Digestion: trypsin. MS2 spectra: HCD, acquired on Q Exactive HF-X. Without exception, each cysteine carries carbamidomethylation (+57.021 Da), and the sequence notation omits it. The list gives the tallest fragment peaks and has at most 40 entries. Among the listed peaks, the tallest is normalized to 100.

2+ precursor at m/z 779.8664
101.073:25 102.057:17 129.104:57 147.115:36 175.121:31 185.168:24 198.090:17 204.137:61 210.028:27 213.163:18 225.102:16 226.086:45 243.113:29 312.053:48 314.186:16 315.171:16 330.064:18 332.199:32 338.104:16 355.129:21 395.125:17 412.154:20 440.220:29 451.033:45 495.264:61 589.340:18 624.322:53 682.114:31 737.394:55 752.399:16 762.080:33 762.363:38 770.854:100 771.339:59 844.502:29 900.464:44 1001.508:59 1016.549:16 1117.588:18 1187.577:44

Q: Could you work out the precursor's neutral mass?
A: The neutral mass is 1557.718 Da, from (m/z − 1.00728) × 2.

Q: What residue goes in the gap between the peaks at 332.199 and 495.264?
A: The gap is 163.065, which matches tyrosine (Y), residue mass 163.063.

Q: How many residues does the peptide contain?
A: Its length is 13 residues.

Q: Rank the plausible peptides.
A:
* QNEGETYIEYQGK - 0.99

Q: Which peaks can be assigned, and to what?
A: 101.073 (a1) | 102.057 (E immonium) | 129.104 (y1-18) | 147.115 (y1) | 204.137 (y2) | 225.102 (b2-18) | 226.086 (b2-17) | 243.113 (b2) | 314.186 (y3-18) | 315.171 (y3-17) | 332.199 (y3) | 355.129 (b3-17) | 412.154 (b4-17) | 495.264 (y4) | 737.394 (y6) | 900.464 (y7) | 1001.508 (y8) | 1187.577 (y10)

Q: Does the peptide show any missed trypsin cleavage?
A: Zero.

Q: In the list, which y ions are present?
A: y1, y2, y3, y4, y6, y7, y8 and y10.

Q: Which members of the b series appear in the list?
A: b2.

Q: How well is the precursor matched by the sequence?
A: Compared with the calculated m/z (779.8546), the error amounts to +15.1 ppm.